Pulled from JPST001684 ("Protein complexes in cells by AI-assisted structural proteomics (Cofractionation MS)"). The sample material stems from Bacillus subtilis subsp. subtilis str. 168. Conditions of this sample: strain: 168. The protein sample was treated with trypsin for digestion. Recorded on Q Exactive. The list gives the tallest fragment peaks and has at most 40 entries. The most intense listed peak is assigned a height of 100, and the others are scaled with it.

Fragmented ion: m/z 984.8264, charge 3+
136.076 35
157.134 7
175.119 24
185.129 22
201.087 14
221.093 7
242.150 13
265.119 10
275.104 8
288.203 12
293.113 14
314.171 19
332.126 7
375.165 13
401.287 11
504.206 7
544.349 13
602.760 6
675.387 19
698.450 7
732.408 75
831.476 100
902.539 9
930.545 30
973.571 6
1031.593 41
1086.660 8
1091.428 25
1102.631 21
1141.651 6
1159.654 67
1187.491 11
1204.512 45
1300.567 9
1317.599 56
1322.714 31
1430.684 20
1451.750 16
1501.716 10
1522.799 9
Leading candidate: LQDQFNDDDLILAEYGATVVGME[+14.0157]ILR
Confidence in the match: 90%
Formula: C130H206N32O44S
Calculated mass: 2951.4586 Da
Precursor error: -0.4 ppm
Explained intensity: 93%
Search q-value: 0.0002
Observed mass: 2951.457 Da
Order not shown by the fragments: L1-Q2, D3-D9
Identified fragments:
- immonium Y, 136.076
- int(LA-CO), 157.134
- y1+, 175.119
- int(LA), 185.129
- int(AE), 201.087
- int(YG), 221.093
- b2+, 242.150
- int(EY-CO), 265.119
- int(EY-H2O), 275.104
- y2+, 288.203
- int(EY), 293.113
- int(LAE), 314.171
- int(GME[+14.0157]), 332.126
- y3+, 401.287
- y4+, 544.349
- y5+, 675.387
- y6+, 732.408
- y7+, 831.476
- y8+, 930.545
- y9+, 1031.593
- b9+, 1091.428
- y10+, 1102.631
- y11-H2O+, 1141.651
- y11+, 1159.654
- b10-NH3+, 1187.491
- b10+, 1204.512
- b11-NH3+, 1300.567
- b11+, 1317.599
- y12+, 1322.714
- b12+, 1430.684
- y13+, 1451.750
- b13+, 1501.716
- y14+, 1522.799